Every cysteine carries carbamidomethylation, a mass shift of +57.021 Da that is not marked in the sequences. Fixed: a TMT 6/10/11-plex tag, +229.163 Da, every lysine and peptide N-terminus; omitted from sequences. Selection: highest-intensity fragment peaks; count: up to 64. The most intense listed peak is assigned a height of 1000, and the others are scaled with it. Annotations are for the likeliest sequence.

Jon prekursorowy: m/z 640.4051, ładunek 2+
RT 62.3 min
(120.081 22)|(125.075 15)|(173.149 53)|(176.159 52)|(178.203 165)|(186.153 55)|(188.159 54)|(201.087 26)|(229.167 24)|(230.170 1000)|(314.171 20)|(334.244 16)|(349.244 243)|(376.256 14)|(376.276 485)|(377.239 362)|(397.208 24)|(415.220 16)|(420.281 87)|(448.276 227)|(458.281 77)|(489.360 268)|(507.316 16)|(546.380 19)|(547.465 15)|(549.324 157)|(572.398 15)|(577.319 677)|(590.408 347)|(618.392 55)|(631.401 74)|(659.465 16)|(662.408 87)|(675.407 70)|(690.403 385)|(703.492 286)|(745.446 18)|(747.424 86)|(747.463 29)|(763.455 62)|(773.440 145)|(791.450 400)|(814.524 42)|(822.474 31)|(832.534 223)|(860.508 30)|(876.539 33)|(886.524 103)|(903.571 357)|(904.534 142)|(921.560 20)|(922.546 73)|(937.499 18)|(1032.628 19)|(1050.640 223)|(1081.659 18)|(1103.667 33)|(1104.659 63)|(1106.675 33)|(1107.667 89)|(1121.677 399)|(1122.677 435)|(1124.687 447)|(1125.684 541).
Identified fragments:
* 376.276 = y1
* 489.360 = y2
* 590.408 = y3
* 703.492 = y4
* 832.534 = y5
* 903.571 = y6
* 377.239 = b1
* 448.276 = b2
* 577.319 = b3
* 690.403 = b4
* 791.450 = b5
* 904.534 = b6
* 572.398 = y3-H2O
* 814.524 = y5-H2O
* 773.440 = b5-H2O
* 886.524 = b6-H2O
* 349.244 = a1
* 420.281 = a2
* 549.324 = a3
* 662.408 = a4
* 763.455 = a5
* 876.539 = a6
* 631.401 = prec-H2O++
* 201.087 = int AE
* 314.171 = int AEL
* 415.220 = int AELT
* 120.081 = imm(F)
* 230.170 = whole tag
First choice: FAELTLK
Confidence in the match: almost certain
Modified residues: only the fixed ones
Elemental formula: C55[13C]8H104N10[15N]2O15
Theoretical neutral mass: 1278.7953 Da
Precursor error: +0.3 ppm
Cleavages seen: 6 of 6
Protein match: Cytosolic 10-formyltetrahydrofolate dehydrogenase (Aldh1l1, Q8R0Y6)
Location: 609-615
Species: Mus musculus
Observed mass: 1278.796 Da

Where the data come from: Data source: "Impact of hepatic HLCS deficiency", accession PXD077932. This sample is of Mus musculus origin. Recorded for this sample: run type: fraction series; material: liver; genotype: Hlcs floxed; time: 24 h fasted; tmt mix: eGFP-injected control and iCre-injected Hlcs liver knockout; fraction: 11. The digesting enzyme was trypsin. Setup: Orbitrap Fusion Lumos, HCD.